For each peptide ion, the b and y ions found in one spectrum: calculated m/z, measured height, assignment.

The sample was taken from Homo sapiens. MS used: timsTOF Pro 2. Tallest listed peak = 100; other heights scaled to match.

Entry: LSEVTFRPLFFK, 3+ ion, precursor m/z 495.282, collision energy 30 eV
(294.1812 100) y2
(441.2496 51) y3
(528.3055 83) y8++
(577.8397 17) y9++
(642.3610 61) y10++
(651.3865 30) y5
(685.8770 58) y11++
(807.4875 38) y6
(930.5043 13) b8
(1055.6036 16) y8
(1154.6721 34) y9

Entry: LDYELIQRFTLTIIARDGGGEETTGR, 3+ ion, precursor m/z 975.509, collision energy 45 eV
(375.1748 53) y7++
(432.1963 48) y9++
(567.7603 80) y11++
(603.2789 73) y12++
(634.3083 54) b5
(659.8209 100) y13++
(716.3630 54) y14++
(1134.5134 29) y11
(1205.5505 18) y12
(1296.6688 38) b23++
(1318.6346 20) y13
(1431.7186 35) y14

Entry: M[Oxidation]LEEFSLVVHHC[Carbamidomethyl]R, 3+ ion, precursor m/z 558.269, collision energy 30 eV
(261.1267 4) b2
(335.1496 38) y2
(354.6716 51) y5++
(390.1693 40) b3
(460.7478 47) y7++
(472.2085 35) y3
(504.2638 43) y8++
(577.7980 57) y9++
(601.2997 29) b10++
(609.2674 36) y4
(642.3193 100) y10++
(706.8406 81) y11++
(708.3358 25) y5
(763.3826 49) y12++
(807.4042 43) y6
(920.4883 39) y7
(1007.5203 19) y8
(1064.5332 54) b9
(1154.5887 47) y9
(1283.6313 34) y10

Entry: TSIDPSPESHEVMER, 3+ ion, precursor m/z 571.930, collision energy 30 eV
(304.1616 77) y2
(417.1980 57) b4
(435.2020 43) y3
(444.2056 81) y7++
(508.7269 42) y8++
(534.2704 60) y4
(557.2533 59) y9++
(600.7693 68) y10++
(601.2828 48) b6
(649.2957 60) y11++
(663.3130 35) y5
(706.8091 100) y12++
(763.3512 46) y13++
(800.3719 26) y6
(806.8672 37) y14++
(827.3781 41) b8
(887.4040 36) y7
(1016.4466 7) y8
(1113.4994 21) y9
(1200.5314 40) y10

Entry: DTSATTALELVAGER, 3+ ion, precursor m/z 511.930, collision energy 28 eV
(361.1830 27) y3
(432.2201 100) y4
(531.2885 36) y5
(644.3726 21) y6
(648.2835 20) b7
(761.3676 13) b8
(773.4152 23) y7
(886.4993 12) y8
(890.4102 23) b9
(957.5364 20) y9
(1003.4943 18) b10
(1058.5841 9) y10
(1159.6317 20) y11

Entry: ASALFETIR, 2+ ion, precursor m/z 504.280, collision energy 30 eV
(230.1135 15) b3
(288.2030 37) y2
(343.1976 19) b4
(389.2507 20) y3
(490.2660 2) b5
(518.2933 33) y4
(665.3617 100) y5
(778.4457 77) y6
(849.4829 29) y7
(936.5149 26) y8

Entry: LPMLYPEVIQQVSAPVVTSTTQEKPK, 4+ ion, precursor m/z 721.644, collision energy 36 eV
(618.3320 100) b5
(657.8668 44) y12++
(736.9014 83) y14++
(844.4274 62) b7
(943.4957 37) b8
(1056.5798 64) b9
(1118.6052 44) y10

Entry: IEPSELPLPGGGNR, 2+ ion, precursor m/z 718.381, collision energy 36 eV
(243.1339 49) b2
(427.2187 49) b4
(556.2613 21) b5
(557.2791 31) y6
(669.3454 49) b6
(670.3631 21) y7
(766.3981 25) b7
(767.4159 100) y8
(879.4822 13) b8
(880.4999 37) y9
(1009.5425 21) y10
(1096.5746 18) y11
(1193.6273 19) y12
(1261.6423 14) b13